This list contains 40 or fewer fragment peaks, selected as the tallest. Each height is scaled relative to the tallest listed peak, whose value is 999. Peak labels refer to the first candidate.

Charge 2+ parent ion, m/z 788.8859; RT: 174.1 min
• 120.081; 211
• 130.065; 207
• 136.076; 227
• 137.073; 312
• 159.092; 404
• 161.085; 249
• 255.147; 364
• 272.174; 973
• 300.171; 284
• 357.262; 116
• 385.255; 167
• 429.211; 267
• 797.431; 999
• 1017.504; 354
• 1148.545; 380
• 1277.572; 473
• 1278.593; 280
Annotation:
272.174,y2
385.255,y3
797.431,y6
1017.504,y8
1148.545,y9
300.171,b2
429.211,b3
255.147,y2-NH3
136.076,imm Y
159.092,imm W
Best match: WLEMGYPWEIPR - 99%
Error: +1.8 ppm
Protein match: Alpha-1,4 glucan phosphorylase (LOC112283391, A9TAP8)
Taxon: Physcomitrium patens
Measured neutral mass: 1575.757 Da

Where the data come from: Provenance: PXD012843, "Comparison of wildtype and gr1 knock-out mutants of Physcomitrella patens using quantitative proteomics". The specimen is from Physcomitrium patens. Sample conditions: material: protonema; treatment: low light; mixed genotypes: wild type background (plastid roGFP2 sensor line) and gr1 knockout. Protein digestion was performed with trypsin. Mass spectrometer: Q Exactive. Fragmentation method: HCD.